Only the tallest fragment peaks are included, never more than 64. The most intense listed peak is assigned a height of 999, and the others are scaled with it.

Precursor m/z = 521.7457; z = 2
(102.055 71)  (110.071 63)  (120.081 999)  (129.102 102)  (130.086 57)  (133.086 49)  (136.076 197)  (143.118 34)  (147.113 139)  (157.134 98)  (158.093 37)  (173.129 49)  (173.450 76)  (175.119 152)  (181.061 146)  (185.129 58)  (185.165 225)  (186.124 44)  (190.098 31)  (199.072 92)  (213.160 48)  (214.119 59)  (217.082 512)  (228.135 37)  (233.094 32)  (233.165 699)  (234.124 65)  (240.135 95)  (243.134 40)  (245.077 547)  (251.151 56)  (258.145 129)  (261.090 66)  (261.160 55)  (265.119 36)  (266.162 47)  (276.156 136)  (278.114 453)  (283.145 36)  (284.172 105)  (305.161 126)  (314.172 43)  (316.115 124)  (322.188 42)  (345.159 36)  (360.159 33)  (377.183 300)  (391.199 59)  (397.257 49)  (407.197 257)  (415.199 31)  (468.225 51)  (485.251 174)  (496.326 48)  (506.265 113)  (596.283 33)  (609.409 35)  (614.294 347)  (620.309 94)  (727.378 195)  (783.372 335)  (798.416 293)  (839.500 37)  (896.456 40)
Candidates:
- DEAIEYFR	secure
Mods: none
Calculated monoisotopic mass: 1041.4767 Da
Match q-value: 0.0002
Protein's organism: Fusobacterium nucleatum
Precursor neutral mass: 1041.477 Da
Stretches of unproven order: D1-E2
Peak annotations:
175.119,y1 +R
322.188,y2 +F
485.251,y3 +Y
614.294,y4 +E
727.378,y5 +I
798.416,y6 +A
245.077,b2 +DE
316.115,b3 +A
158.093,y1-NH3
305.161,y2-NH3
468.225,y3-NH3
596.283,y4-H2O
391.199,y6-NH3^2
217.082,a2
157.134,int(AI-CO)
185.129,int(AI)
243.134,int(IE)
314.172,int(EAI)
102.055,imm E
120.081,imm F
136.076,imm Y
Another precursor seems to contribute: FIYNVMEK (2+), giving y1 147.113, b2 261.160, y2 276.156, y3 407.197, y4 506.265, y5 620.309, y6 783.372, y7 896.456

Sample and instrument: The material is from Fusobacterium nucleatum subsp. nucleatum ATCC 23726. Proteins were proteolysed with trypsin. The measurements used Orbitrap Fusion as the mass spectrometer and HCD for fragmentation.